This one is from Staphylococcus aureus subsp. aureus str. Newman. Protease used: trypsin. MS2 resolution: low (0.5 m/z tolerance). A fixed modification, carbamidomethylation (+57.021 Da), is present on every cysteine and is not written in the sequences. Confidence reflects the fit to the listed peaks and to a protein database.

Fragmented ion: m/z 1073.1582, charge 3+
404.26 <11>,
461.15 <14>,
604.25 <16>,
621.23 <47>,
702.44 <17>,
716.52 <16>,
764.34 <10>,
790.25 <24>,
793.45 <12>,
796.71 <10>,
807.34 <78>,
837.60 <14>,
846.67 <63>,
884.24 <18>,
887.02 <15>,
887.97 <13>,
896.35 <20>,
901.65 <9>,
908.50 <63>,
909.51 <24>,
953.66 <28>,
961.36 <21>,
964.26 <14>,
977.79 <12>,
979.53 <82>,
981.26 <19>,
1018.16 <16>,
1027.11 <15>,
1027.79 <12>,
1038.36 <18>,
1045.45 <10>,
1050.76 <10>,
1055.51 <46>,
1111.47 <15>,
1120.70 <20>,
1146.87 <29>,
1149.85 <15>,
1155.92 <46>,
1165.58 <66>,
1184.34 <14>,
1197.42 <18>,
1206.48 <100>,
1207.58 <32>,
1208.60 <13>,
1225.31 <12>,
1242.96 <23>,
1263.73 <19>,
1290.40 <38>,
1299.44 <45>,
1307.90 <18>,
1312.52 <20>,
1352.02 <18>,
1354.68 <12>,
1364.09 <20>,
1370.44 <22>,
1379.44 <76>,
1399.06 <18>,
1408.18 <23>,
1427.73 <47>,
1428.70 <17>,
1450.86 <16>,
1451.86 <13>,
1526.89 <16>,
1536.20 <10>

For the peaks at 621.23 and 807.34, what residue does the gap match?
gap=186.11; residue=tryptophan (W); residue mass=186.08

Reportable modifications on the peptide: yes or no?
Nope.

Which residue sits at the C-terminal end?
K, that is, lysine.

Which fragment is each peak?
1206.48: b22^2
979.53: y8 or b9
807.34: y6
1379.44: b24^2
1165.58: y9
846.67: b16^2
908.50: y7
621.23: y5
1427.73: y11
1155.92: b21^2
1299.44: b23^2
1290.40: b23-H2O^2
1146.87: b21-H2O^2
953.66: b18^2 or y16-H2O^2
909.51: y7 isotope
1370.44: b24-H2O^2
896.35: b17^2
1312.52: y10
1428.70: y11 isotope
604.25: y5-NH3 or b11^2
1450.86: b14
1018.16: b19-H2O^2
1027.11: b19^2
887.02: b17-H2O^2
1184.34: y20^2
837.60: b16-H2O^2
404.26: y3
1536.20: b27^2
764.34: b7

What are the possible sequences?
VTDADFDSKVESGVQLVDFWATWCGPCK (0.99)

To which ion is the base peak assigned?
You are looking at b22^2 at m/z 1206.48, which corresponds to the first 22 residues (VTDADFDSKVESGVQLVDFWAT), charge 2+.

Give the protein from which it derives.
Thioredoxin (trxA, P0A0K6), residues 6 to 33.

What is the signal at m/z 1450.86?
The ion observed at m/z 1450.86 is b14. It represents the first 14 residues (VTDADFDSKVESGV), charge 1+.